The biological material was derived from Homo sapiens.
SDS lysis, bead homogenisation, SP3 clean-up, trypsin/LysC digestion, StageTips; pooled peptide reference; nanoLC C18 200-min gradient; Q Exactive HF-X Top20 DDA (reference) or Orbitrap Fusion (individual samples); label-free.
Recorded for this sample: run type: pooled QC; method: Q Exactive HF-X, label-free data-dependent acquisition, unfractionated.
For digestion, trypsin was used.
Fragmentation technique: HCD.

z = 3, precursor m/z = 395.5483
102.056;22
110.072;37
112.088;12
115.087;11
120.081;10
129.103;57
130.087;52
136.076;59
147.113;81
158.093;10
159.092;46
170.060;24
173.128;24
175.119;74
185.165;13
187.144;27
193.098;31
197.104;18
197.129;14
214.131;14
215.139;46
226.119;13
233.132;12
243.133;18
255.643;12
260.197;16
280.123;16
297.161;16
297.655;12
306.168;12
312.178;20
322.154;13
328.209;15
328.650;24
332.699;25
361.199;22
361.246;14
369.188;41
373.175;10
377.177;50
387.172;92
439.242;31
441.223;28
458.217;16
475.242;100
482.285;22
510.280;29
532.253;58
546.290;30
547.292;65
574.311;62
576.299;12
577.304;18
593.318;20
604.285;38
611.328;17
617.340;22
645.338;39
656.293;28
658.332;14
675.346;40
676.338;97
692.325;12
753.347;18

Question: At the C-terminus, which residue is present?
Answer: Arginine, written R.

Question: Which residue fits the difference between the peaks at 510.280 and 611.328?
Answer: The spacing comes out at 101.048. That corresponds to threonine (T), residue mass 101.048.

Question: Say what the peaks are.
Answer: 175.119 -> y(1) +R; 361.199 -> y(2) +W; 475.242 -> y(3) +N; 574.311 -> y(4) +V; 214.131 -> b(2) +GR; 439.242 -> b(4) +PQ; 510.280 -> b(5) +A; 255.643 -> b(5) 2+; 611.328 -> b(6) +T; 306.168 -> b(6) 2+; 158.093 -> y(1)-NH3; 458.217 -> y(3)-NH3; 658.332 -> y(5)-NH3; 197.104 -> b(2)-NH3; 593.318 -> b(6)-H2O; 297.161 -> b(6)-H2O 2+; 297.655 -> b(6)-NH3 2+; 482.285 -> a(5); 112.088 -> imm. R-NH3; 159.092 -> imm. W

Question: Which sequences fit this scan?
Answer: GRPQATVNWR 99%

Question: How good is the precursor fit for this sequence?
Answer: Compared with the calculated m/z (395.5476), the error amounts to +1.7 ppm.

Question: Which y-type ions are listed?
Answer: y1, y2, y3 and y4.

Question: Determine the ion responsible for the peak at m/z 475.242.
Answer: The ion observed at m/z 475.242 is y(3). It represents the last 3 residues (NWR), charge 1+.

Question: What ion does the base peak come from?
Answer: The m/z 475.242 peak is y(3), meaning the last 3 residues (NWR), charge 1+.